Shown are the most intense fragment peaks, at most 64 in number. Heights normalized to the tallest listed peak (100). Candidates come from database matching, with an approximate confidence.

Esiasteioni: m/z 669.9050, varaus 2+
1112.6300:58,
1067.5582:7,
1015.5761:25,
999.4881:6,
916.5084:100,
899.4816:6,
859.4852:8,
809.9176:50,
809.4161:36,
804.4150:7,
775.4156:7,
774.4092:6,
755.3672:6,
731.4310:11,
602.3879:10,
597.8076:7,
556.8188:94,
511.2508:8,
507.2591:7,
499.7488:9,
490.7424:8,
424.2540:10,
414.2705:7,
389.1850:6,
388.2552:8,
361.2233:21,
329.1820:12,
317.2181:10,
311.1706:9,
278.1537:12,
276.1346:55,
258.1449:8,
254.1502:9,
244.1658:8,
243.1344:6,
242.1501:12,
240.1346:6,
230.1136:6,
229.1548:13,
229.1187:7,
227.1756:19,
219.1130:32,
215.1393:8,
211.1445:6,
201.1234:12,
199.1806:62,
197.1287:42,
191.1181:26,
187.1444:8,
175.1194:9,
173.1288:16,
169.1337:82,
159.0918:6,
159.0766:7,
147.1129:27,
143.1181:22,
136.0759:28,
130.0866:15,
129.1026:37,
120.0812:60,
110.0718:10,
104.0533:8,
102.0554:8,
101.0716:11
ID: IIPVGQETLAGLK
Confidence in the match: very high, 99%
PTMs: none; Chemical formula: C61H107N15O18; Theoretical neutral mass: 1337.7919 Da; Mass error: +2.7 ppm; Intensity explained: 43%; Bond coverage: 9 of 12; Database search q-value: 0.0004; From protein: Carboxypeptidase B-like (LOC116306475, A0A6P8IYZ4); Protein positions: 391-403; Measured neutral mass: 1337.795 Da
Explained peaks: y9 (916.5084), y11^2 (556.8188), a2 (199.1806), y11 (1112.6300), y1-H2O (129.1026), y1 (147.1129), y10 (1015.5761), b2 (227.1756), y1-NH3 (130.0866), internal LAG (242.1501), y7 (731.4310), immonium Q (101.0716), y6 (602.3879), y3 (317.2181), internal PVG (254.1502), y4 (388.2552), y8 (859.4852), internal PVGQE (511.2508), immonium E (102.0554), y9-NH3 (899.4816)

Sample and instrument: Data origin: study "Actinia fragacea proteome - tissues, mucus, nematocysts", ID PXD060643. Sample species: Actinia fragacea. Digestion enzyme: trypsin. Tandem mass spectra were obtained on Q Exactive HF by means of HCD fragmentation.